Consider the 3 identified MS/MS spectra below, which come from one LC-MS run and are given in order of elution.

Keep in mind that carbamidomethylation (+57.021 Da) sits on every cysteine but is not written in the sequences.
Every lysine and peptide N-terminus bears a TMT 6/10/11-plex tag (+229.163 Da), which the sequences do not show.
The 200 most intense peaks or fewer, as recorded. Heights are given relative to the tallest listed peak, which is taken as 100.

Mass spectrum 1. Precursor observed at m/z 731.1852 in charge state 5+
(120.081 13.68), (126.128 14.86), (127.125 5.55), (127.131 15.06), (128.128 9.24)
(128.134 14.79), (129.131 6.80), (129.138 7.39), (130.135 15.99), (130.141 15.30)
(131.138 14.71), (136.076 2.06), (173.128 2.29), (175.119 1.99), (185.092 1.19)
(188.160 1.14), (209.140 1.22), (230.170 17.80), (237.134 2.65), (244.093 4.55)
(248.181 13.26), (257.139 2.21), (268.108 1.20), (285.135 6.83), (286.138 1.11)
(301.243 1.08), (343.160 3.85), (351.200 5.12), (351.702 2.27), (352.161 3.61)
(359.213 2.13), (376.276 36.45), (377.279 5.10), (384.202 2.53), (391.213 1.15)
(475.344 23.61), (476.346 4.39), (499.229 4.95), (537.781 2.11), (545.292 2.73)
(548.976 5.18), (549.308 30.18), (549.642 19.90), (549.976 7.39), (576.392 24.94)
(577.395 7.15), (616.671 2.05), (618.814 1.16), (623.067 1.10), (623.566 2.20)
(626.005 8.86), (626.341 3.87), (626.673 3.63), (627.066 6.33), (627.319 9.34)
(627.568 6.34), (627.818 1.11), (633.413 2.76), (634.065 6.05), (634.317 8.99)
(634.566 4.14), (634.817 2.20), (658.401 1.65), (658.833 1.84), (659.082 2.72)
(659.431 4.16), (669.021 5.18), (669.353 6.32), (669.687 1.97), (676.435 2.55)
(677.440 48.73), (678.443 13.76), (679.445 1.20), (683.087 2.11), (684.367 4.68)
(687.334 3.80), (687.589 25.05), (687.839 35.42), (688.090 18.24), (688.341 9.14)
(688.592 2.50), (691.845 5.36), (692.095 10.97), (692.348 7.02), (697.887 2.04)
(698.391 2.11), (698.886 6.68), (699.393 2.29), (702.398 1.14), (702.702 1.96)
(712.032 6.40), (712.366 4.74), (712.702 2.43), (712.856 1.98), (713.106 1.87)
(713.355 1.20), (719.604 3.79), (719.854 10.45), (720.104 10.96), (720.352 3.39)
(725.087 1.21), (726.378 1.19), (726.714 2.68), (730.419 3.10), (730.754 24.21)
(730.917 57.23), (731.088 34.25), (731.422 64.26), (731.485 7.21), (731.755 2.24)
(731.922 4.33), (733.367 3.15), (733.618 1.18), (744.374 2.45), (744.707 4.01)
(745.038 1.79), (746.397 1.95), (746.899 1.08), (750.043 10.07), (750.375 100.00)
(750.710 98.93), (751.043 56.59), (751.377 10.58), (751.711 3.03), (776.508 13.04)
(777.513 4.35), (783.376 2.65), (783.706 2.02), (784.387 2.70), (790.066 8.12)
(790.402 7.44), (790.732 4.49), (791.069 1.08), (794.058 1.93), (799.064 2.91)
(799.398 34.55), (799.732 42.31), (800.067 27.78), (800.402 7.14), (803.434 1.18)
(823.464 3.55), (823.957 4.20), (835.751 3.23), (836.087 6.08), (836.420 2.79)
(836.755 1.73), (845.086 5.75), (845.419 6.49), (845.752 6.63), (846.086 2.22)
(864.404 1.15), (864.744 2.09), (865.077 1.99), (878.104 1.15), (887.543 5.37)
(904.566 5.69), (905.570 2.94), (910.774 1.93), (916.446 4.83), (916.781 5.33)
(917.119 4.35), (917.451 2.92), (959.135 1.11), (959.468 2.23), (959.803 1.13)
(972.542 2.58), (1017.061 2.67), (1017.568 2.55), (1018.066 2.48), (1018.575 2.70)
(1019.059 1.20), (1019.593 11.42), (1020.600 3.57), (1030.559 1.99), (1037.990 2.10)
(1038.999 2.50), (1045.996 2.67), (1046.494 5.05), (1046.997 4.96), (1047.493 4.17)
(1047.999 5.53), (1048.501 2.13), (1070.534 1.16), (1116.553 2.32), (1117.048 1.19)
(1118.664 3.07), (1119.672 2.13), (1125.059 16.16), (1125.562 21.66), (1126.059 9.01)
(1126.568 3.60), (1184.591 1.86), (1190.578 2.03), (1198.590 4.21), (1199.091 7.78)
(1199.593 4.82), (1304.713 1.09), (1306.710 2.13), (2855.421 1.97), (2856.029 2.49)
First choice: WERPFEVKDTEEEDFHVDQVTTVK via the M+1 peak
Certainty: high
Molecular formula: C156[13C]12H255N36[15N]3O51
Bonds covered: 17 of 23
Protein match: Alpha-1-antitrypsin (SERPINA1, P01009)
Residues whose order the peaks leave open: W1-E2, P4-E6, V7-D9, T10-E11
Assignments:
mz,ion
120.081,imm. F
126.128,reporter ion
127.125,reporter ion
127.131,reporter ion
128.128,reporter ion
128.134,reporter ion
129.131,reporter ion
129.138,reporter ion
130.135,reporter ion
130.141,reporter ion
131.138,reporter ion
209.140,internal HV-28
230.170,whole tag
237.134,internal HV
244.093,internal DQ
257.139,internal FH-28
285.135,internal FH
286.138,internal FH 13C
343.160,internal VDQ
351.200,b3^2
351.702,b3^2 13C
352.161,internal HVD
376.276,y1
377.279,y1 13C
384.202,internal FHV
391.213,b4-17^2
475.344,y2
476.346,y2 13C
499.229,internal DFHV
537.781,b6^2
545.292,b2
549.308,b9^3
549.642,b9^3 13C
549.976,b9^3 13C2
576.392,y3
577.395,y3 13C
626.005,b11^3
626.341,b11^3 13C
626.673,b11^3 13C2
659.431,y4-18
669.021,b12^3
669.353,b12^3 13C
669.687,b12^3 13C2
677.440,y4
678.443,y4 13C
679.445,y4 13C2
684.367,b3-17
712.032,b13^3
712.366,b13^3 13C
712.702,b13^3 13C2
750.375,b14^3
750.710,b14^3 13C
751.043,b14^3 13C2
751.377,b14^3 13C3
776.508,y5
777.513,y5 13C
799.398,b15^3
799.732,b15^3 13C
800.067,b15^3 13C2
800.402,b15^3 13C3
823.464,b9^2
845.086,b16^3
845.419,b16^3 13C
845.752,b16^3 13C2
846.086,b16^3 13C3
878.104,b17^3
887.543,y6-17
904.566,y6
905.570,y6 13C
916.446,b18^3
916.781,b18^3 13C
917.119,b18^3 13C2
917.451,b18^3 13C3
959.135,b19^3
959.468,b19^3 13C
959.803,b19^3 13C2
1019.593,y7
1020.600,y7 13C
1116.553,b14-17^2
1117.048,b14-17^2 13C
1118.664,y8
1119.672,y8 13C
1125.059,b14^2
1125.562,b14^2 13C
1126.059,b14^2 13C2
1126.568,b14^2 13C3
1198.590,b15^2
1199.091,b15^2 13C
1199.593,b15^2 13C2

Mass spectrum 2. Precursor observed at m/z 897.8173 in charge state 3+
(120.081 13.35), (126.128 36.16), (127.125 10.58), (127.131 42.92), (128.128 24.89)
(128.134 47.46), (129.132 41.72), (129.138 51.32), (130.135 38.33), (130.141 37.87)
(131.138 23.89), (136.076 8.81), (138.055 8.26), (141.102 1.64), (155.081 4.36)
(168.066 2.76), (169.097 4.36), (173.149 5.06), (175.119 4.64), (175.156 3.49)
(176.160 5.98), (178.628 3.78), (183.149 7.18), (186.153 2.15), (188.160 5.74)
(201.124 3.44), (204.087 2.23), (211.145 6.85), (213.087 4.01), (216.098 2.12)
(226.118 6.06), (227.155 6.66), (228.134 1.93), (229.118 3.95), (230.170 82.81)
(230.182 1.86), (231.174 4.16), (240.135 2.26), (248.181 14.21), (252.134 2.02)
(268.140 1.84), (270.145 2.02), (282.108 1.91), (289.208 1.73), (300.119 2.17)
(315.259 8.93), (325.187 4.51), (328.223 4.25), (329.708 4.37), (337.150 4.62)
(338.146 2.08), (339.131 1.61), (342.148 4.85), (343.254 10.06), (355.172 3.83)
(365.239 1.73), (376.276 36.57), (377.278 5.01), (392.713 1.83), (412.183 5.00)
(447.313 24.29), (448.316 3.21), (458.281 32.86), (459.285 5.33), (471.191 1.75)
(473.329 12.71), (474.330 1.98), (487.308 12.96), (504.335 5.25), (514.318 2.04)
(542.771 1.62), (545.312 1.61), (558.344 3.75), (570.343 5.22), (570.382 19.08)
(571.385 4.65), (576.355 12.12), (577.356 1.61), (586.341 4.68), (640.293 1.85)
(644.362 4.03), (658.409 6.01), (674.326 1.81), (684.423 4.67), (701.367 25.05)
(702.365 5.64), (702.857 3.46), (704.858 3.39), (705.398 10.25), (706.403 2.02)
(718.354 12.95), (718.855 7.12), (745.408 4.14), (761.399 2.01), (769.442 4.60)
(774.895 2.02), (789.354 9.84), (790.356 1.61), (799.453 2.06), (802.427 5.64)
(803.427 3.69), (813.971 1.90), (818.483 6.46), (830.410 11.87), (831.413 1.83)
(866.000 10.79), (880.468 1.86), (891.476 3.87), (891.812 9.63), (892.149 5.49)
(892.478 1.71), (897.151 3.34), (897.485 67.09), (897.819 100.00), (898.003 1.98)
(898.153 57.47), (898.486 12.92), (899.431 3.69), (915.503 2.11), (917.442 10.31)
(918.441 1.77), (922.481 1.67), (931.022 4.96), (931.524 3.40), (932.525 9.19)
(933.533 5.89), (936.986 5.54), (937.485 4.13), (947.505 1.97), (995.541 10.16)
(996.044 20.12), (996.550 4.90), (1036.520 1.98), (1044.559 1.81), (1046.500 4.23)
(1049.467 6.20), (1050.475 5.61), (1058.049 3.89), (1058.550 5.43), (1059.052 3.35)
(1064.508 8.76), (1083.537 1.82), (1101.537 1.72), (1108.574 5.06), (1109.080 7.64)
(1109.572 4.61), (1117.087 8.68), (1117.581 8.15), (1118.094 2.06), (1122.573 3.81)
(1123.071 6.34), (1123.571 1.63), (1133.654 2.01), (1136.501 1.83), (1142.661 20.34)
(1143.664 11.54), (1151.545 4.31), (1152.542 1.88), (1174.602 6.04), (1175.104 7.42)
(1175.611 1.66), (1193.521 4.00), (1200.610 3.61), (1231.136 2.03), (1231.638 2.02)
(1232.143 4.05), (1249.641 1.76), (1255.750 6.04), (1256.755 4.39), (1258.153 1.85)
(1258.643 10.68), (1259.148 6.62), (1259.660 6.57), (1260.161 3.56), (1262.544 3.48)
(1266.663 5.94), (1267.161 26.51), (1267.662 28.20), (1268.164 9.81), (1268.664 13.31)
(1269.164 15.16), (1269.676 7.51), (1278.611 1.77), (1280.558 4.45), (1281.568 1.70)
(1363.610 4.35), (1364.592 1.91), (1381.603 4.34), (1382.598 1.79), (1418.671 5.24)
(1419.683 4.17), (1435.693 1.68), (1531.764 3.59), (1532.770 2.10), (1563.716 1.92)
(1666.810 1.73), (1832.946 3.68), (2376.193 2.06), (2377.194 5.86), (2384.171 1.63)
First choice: LDQDESFSQRLPLNIEEAK via the M+1 peak
Certainty: high
Molecular formula: C112[13C]8H194N28[15N]2O39
Bonds covered: 16 of 18
Protein match: Apoptotic protease-activating factor 1 (APAF1, O14727)
Residues whose order the peaks leave open: Q9-R10, P12-L13
Assignments:
mz,ion
120.081,imm. F
126.128,reporter ion
127.125,reporter ion
127.131,reporter ion
128.128,reporter ion
128.134,reporter ion
129.132,reporter ion
129.138,reporter ion
130.135,reporter ion
130.141,reporter ion
131.138,reporter ion
183.149,internal LP-28
211.145,internal LP
216.098,internal SQ
228.134,internal LN
230.170,whole tag
231.174,whole tag 13C
315.259,a1
325.187,internal PLN
343.254,b1
376.276,y1
377.278,y1 13C
447.313,y2
448.316,y2 13C
458.281,b2
459.285,b2 13C
558.344,a3
576.355,y3
577.356,y3 13C
586.341,b3
701.367,b4
702.365,b4 13C
705.398,y4
706.403,y4 13C
718.354,b10^2
718.855,b10^2 13C
774.895,b11^2
813.971,y12^2
818.483,y5
830.410,b5
831.413,b5 13C
891.476,p-18^3
891.812,p-17^3
892.149,p-17^3 13C
892.478,p-17^3 13C2
897.485,p^3
897.819,p^3 13C
898.153,p^3 13C2
898.486,p^3 13C3
899.431,b6-18
915.503,y6-17
917.442,b6
918.441,b6 13C
931.022,y14^2
931.524,y14^2 13C
932.525,y6
933.533,y6 13C
936.986,b14^2
937.485,b14^2 13C
995.541,y15^2
996.044,y15^2 13C
996.550,y15^2 13C2
1036.520,a7
1046.500,b7-18
1058.049,b16^2
1058.550,b16^2 13C
1059.052,b16^2 13C2
1064.508,b7
1108.574,y17-17^2
1109.080,y17-17^2 13C
1109.572,y17-17^2 13C2
1117.087,y17^2
1117.581,y17^2 13C
1122.573,b17^2
1123.071,b17^2 13C
1123.571,b17^2 13C2
1142.661,y8
1143.664,y8 13C
1151.545,b8
1152.542,b8 13C
1174.602,y18^2
1175.104,y18^2 13C
1175.611,y18^2 13C2
1255.750,y9
1256.755,y9 13C
1418.671,b10-17
1419.683,b10-17 13C
1435.693,b10
1531.764,b11-17
1532.770,b11-17 13C

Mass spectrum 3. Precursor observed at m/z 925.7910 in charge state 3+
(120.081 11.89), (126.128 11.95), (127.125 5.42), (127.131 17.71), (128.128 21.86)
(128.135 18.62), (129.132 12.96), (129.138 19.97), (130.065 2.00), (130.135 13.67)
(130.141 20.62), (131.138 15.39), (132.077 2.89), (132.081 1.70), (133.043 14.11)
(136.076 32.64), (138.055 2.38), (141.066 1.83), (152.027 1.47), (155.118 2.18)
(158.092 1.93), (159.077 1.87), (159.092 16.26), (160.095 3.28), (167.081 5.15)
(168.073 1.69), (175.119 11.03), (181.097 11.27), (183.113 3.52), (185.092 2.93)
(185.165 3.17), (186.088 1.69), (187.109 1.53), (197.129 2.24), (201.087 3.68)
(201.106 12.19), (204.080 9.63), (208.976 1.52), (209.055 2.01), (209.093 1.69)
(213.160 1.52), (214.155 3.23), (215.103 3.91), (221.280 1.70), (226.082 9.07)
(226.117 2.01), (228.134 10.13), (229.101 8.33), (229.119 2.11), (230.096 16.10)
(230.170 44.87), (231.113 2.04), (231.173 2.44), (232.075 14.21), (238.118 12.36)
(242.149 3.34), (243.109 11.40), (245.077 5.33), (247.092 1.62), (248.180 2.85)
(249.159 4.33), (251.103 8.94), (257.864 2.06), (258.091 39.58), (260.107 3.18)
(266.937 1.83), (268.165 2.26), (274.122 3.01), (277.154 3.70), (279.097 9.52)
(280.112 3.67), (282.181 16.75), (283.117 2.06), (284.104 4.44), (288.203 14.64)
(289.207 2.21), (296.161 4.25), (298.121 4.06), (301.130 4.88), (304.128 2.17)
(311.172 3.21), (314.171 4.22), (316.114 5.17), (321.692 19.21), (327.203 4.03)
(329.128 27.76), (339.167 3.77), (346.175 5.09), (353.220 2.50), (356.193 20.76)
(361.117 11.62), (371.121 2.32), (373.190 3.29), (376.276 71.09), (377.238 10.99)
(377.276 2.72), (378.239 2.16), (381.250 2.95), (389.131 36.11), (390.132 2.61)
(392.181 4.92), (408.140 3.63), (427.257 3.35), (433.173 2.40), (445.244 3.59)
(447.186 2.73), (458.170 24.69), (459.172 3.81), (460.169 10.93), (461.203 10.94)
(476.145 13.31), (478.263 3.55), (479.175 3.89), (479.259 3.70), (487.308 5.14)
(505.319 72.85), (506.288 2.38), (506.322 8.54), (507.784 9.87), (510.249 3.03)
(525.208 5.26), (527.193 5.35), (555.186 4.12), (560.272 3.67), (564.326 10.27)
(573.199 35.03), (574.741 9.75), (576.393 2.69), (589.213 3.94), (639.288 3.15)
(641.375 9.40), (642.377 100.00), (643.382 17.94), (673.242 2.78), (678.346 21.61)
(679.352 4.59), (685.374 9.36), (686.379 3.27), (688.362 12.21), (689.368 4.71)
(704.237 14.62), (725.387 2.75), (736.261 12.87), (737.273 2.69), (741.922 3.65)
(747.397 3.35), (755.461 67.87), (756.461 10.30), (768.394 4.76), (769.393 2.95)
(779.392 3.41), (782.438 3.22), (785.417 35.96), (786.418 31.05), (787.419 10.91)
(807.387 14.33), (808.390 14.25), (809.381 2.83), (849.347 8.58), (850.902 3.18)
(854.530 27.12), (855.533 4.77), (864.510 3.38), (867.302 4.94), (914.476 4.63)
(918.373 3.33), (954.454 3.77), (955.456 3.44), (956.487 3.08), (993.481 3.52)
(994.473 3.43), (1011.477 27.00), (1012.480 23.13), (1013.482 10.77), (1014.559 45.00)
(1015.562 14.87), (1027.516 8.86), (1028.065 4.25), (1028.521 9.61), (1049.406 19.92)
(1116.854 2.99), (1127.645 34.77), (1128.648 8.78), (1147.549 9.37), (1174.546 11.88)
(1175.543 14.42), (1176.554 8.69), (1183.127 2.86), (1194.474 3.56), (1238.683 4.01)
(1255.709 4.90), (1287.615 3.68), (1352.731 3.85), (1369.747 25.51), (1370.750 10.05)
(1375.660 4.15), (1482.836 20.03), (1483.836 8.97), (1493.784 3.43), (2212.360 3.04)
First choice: FWDEFGYLSANWNQPPSSELR via the M+3 peak
Certainty: fairly high
Molecular formula: C126[13C]4H179N30[15N]O37
Bonds covered: 13 of 20
Protein match: ATPase MORC2 (MORC2, Q9Y6X9)
Residues whose order the peaks leave open: W2-D3, S9-W12, N13-Q14, S17-E19
Assignments:
mz,ion
120.081,imm. F
126.128,reporter ion
127.125,reporter ion
127.131,reporter ion
128.128,reporter ion
128.135,reporter ion
129.132,reporter ion
129.138,reporter ion
130.135,reporter ion
130.141,reporter ion
131.138,reporter ion
136.076,imm. Y
158.092,y1-17
159.092,imm. W
160.095,imm. W 13C
175.119,y1
230.170,whole tag
231.173,whole tag 13C
288.203,y2
289.207,y2 13C
296.161,y5^2
377.238,b1
378.239,b1 13C
678.346,b3
679.352,b3 13C
688.362,y6
689.368,y6 13C
768.394,y7-17
769.393,y7-17 13C
779.392,a4
785.417,y7
786.418,y7 13C
787.419,y7 13C2
807.387,b4
808.390,b4 13C
954.454,b5
955.456,b5 13C
1011.477,b6
1012.480,b6 13C
1013.482,b6 13C2
1027.516,y9
1028.521,y9 13C
1174.546,b7
1175.543,b7 13C
1176.554,b7 13C2
1287.615,b8

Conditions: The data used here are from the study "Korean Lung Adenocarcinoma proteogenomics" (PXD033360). Organism: Homo sapiens. Conditions of this sample: material: lung tissue; clinical group: never-smoker lung adenocarcinoma without EGFR or ALK alteration; extract: tryptic peptides, high-pH reversed-phase fraction, global proteome; fraction: 8. The proteins had been digested by trypsin. Run on Q Exactive, fragmented with HCD.